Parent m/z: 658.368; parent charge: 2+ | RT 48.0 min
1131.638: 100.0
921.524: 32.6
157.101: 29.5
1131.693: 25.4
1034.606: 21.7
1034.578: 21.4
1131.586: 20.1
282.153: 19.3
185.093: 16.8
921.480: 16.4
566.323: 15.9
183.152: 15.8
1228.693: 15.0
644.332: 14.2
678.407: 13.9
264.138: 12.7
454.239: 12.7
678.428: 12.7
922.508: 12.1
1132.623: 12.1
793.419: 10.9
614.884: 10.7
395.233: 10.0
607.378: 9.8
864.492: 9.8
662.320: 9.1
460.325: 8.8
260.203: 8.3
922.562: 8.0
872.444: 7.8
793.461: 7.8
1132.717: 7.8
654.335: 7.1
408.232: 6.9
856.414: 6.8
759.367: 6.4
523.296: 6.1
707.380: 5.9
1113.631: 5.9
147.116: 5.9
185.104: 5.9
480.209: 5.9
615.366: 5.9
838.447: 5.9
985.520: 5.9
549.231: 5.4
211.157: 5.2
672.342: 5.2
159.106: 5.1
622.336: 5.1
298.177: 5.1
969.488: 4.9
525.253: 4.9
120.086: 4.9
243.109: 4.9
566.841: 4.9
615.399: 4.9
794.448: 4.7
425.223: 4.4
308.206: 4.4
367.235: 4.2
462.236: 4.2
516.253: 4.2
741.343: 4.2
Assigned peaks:
  147.12 y1
  260.20 y2
  460.33 y4
  607.38 y5
  678.43 y6
  793.46 y7
  864.49 y8
  921.52 y9
  1034.58 y10
  1131.64 y11
  566.32 y11²⁺
  1228.69 y12
  185.09 b2
  282.15 b3
  395.23 b4
  523.30 b6
  856.41 b9
  1113.63 y11-H2O
  264.14 b3-H2O
  838.45 b9-H2O
  157.10 a2
  367.24 a4
  454.24 internal PLGAD
  1132.62 y11 iso1
Matches:
#1 SPPLGADAFSLLK - 0.99
Mods: none
Theoretical neutral mass: 1314.7184 Da
Intensity explained: 54%
Cleavages seen: 11 of 12
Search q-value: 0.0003
Order not shown by the fragments: S10-L11

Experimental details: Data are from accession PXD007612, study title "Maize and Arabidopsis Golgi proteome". The study's record names Arabidopsis thaliana and Zea mays. Protease for the digest: trypsin. For these measurements the instrument was TripleTOF 5600.